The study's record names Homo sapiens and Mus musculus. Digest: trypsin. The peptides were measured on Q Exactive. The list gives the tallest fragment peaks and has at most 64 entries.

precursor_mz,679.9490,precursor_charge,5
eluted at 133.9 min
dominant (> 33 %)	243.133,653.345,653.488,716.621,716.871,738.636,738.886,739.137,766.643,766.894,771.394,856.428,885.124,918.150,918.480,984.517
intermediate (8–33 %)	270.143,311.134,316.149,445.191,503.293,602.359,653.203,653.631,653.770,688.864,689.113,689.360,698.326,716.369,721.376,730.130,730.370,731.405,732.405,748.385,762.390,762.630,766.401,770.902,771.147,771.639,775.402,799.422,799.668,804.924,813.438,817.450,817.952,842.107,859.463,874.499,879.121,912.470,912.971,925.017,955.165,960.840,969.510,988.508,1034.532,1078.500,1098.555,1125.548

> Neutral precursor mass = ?
Computed: 3394.709 Da. Method: (m/z − 1.00728) × 5.

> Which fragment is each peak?
b3 = 316.149, b4 = 445.191, y4 = 503.293, y5 = 602.359, y6 = 731.405, y12++ = 748.385, y19+++ = 775.402, y13++ = 804.924, y21+++ = 842.107, y14++ = 856.428, y7 = 859.463, y22+++ = 885.124, y15++ = 912.971, y23+++ = 918.150, y23+++ iso1 = 918.480, y24+++ = 960.840, y16++ = 969.510, y25+++ = 984.517, y8 = 988.508, y18++ = 1098.555, y9 = 1125.548

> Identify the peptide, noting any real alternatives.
{"SDLEAQVESLKEELLCLKQNHEQEVNTLR": 0.99}

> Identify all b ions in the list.
b3 and b4.

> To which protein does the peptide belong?
Keratin, type I cuticular Ha3-I (KRT33A, O76009, Homo sapiens), residues 174 to 202 (shared; other genes: 1).